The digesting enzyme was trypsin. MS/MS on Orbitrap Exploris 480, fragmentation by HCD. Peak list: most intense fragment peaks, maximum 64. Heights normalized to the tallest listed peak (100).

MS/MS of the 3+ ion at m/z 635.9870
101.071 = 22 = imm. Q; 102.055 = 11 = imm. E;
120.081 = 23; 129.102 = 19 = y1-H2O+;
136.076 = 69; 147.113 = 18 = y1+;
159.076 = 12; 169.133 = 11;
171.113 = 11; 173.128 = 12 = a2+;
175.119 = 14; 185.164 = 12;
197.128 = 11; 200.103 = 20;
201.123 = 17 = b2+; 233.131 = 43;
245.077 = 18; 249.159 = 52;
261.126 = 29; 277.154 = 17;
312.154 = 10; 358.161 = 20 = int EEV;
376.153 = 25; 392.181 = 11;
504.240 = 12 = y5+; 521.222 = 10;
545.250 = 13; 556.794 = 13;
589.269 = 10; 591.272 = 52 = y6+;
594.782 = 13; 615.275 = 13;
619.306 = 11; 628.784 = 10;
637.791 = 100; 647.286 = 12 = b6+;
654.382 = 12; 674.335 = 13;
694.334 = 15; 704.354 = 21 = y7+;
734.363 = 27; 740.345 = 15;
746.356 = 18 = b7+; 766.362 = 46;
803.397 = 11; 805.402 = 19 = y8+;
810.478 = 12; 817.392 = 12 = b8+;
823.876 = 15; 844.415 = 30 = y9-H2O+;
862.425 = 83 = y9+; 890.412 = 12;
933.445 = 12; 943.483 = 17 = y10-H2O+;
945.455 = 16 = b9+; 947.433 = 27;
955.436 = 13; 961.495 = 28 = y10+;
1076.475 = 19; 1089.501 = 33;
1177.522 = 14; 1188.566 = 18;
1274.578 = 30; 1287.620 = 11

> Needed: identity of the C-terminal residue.
That is lysine (K).

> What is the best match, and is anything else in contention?
1. ISTSEEVAQVGTISANGDK (99%)
Likely co-fragmented peptide: YLDELPTEGSESGHAFR (3+, m/z 636.62): 175.119: y1+, 277.154: b2+, 392.181: b3+, 521.222: b4+, 674.335: y6+, 890.412: y8+, 947.433: y9+, 1076.475: y10+, 1177.522: y11+, 1274.578: y12+